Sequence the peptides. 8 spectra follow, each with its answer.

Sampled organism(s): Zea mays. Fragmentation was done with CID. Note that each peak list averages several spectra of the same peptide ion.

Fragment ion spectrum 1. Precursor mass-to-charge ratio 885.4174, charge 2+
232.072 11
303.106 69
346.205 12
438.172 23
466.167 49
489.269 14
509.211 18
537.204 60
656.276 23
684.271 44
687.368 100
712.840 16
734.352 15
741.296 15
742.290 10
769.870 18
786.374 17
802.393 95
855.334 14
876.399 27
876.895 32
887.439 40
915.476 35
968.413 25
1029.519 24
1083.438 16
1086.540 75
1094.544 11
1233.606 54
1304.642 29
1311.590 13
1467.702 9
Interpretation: C(cam)AAYAFGNIDPTNISR (prob. 0.99)
Identified fragments:
489.269,y4
687.368,y6
802.393,y7
915.476,y8
1029.519,y9
1086.540,y10
1233.606,y11
1304.642,y12
1467.702,y13
734.352,y13^2+
769.870,y14^2+
232.072,b2
303.106,b3
466.167,b4
537.204,b5
684.271,b6
741.296,b7
855.334,b8
968.413,b9
1083.438,b10
438.172,a4
509.211,a5
656.276,a6
876.399,prec-18^2+
876.895,prec-17^2+
742.290,b7 M+1

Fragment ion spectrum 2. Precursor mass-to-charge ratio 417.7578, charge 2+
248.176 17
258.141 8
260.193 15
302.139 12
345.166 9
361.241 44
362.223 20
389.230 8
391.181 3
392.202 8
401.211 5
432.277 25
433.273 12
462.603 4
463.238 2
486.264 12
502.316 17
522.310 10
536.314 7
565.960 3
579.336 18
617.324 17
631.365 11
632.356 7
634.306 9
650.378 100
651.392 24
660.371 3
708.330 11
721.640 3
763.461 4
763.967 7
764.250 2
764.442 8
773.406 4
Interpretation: ALAFATLK (prob. 0.99)
Identified fragments:
260.193,y2
361.241,y3
432.277,y4
579.336,y5
650.378,y6
763.461,y7
433.273,y4 M+1
651.392,y6 M+1

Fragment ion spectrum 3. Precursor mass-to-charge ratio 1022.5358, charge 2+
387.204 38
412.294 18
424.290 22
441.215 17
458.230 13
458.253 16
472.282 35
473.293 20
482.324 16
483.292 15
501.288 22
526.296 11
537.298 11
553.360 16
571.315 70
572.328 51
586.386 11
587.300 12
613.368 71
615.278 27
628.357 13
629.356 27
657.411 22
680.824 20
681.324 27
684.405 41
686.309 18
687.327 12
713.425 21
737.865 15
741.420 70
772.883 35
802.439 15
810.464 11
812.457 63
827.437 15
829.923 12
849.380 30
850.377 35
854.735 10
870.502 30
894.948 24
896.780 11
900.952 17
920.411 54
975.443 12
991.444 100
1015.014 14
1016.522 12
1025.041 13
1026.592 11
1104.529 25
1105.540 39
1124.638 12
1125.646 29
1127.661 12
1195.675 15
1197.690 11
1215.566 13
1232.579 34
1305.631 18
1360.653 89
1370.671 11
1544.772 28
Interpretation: ALAMLALGAQLAAYASSHER (prob. 0.99)
Identified fragments:
441.215,y3
615.278,y5
686.309,y6
849.380,y7
920.411,y8
991.444,y9
1104.529,y10
1232.579,y11
1360.653,y13
680.824,y13^2+
1544.772,y15
772.883,y15^2+
894.948,y17^2+
387.204,b4
571.315,b6
684.405,b7
741.420,b8
812.457,b9
1124.638,b12
1195.675,b13
1215.566,y11-17
713.425,a8
572.328,b6 M+1
681.324,y13^2+ M+1

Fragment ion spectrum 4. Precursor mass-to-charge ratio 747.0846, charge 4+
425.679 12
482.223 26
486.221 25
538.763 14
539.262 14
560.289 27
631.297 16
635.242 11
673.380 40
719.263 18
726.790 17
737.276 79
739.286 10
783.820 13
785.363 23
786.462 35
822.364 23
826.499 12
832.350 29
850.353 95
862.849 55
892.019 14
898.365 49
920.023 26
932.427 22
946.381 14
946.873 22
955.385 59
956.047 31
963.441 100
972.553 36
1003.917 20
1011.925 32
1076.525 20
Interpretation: DHPGGADSILINAGTDC(cam)TEEFDAIHSDK (prob. 0.90)
Identified fragments:
486.221,y4
785.363,y7
932.427,y8
783.820,y13^2+
862.849,y15^2+
955.385,y17^2+
1011.925,y18^2+
737.276,b8
850.353,b9
425.679,b9^2+
963.441,b10
482.223,b10^2+
1076.525,b11
538.763,b11^2+
631.297,b13^2+
898.365,b18^2+
946.381,y17-18^2+
946.873,y17-17^2+
719.263,b8-18
832.350,b9-18
822.364,a9
539.262,b11^2+ M+1

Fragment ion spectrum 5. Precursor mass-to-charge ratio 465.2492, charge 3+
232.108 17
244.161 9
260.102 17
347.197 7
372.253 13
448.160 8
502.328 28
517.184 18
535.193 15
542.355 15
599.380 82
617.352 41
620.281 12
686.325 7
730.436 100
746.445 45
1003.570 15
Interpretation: C(cam)VMGSLFGGLKPK (prob. 0.99)
Identified fragments:
244.161,y2
372.253,y3
542.355,y5
599.380,y6
746.445,y7
1003.570,y10
617.352,y12^2+
260.102,b2
448.160,b4
535.193,b5
517.184,b5-18
232.108,a2

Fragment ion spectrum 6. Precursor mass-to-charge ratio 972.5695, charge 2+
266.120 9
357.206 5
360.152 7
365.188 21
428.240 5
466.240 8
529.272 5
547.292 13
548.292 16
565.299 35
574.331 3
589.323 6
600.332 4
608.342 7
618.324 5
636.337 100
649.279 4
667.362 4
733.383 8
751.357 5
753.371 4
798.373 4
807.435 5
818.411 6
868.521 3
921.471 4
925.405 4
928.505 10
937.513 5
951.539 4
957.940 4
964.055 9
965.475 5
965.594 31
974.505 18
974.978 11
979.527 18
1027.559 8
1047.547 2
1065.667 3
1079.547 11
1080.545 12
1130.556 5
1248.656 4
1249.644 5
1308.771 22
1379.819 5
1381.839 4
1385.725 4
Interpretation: AHGVTVAPFVPPIVVEIAK (prob. 0.99)
Identified fragments:
868.521,y8
965.594,y9
1308.771,y12
1379.819,y13
266.120,b3
365.188,b4
466.240,b5
565.299,b6
636.337,b7
733.383,b8
979.527,b10
1385.725,b14
807.435,b16^2+
928.505,y18-17^2+
547.292,b6-18
618.324,b7-18
608.342,a7
951.539,a10
964.055,prec-17^2+
357.206,int(GVTV)

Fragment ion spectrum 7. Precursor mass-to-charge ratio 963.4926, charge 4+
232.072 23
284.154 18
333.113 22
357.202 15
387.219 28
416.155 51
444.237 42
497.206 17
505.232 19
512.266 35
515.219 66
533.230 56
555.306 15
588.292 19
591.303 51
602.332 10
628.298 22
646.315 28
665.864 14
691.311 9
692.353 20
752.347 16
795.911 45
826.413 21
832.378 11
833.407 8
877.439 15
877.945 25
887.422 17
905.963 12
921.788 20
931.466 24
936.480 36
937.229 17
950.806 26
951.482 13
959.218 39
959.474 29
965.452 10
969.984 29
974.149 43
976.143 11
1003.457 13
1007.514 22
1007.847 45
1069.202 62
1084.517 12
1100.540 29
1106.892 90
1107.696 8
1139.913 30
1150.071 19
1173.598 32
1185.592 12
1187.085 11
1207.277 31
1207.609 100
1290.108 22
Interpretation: AC(cam)TTVIWVASALHAAVNFGQYPYAGYLPNRPTVSR (prob. 0.90)
Identified fragments:
665.864,y12^2+
444.237,y12^3+
795.911,y14^2+
877.439,y15^2+
969.984,y17^2+
1100.540,y19^2+
1150.071,y20^2+
1185.592,y21^2+
974.149,y27^3+
1069.202,y29^3+
1106.892,y30^3+
1139.913,y31^3+
1173.598,y32^3+
1207.277,y33^3+
232.072,b2
333.113,b3
533.230,b5
646.315,b6
832.378,b7
931.466,b8
826.413,b16^2+
416.155,b4-18
515.219,b5-18
628.298,b6-18
505.232,a5
959.218,prec-17^4+
877.945,y15^2+ M+1
959.474,prec-17^4+ M+1
1207.609,y33^3+ M+1

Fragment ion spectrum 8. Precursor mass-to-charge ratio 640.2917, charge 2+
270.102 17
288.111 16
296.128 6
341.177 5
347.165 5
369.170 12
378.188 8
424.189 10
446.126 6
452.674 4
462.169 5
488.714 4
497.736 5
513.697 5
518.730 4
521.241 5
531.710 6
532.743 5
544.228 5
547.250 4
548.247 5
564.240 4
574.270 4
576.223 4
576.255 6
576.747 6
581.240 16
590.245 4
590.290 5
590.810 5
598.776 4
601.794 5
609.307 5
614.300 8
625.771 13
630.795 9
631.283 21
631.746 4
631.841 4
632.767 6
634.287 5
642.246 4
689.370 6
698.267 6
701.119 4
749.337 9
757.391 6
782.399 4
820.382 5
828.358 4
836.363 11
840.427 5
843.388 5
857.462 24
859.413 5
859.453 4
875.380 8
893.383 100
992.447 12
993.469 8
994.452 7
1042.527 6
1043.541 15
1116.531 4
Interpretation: DATVGSNADASSGK (prob. 0.90)
Identified fragments:
378.188,y4
564.240,y6
749.337,y8
836.363,y9
893.383,y10
992.447,y11
547.250,y12^2+
288.111,b3
875.380,y10-18
270.102,b3-18
369.170,b4-18
631.283,prec-18^2+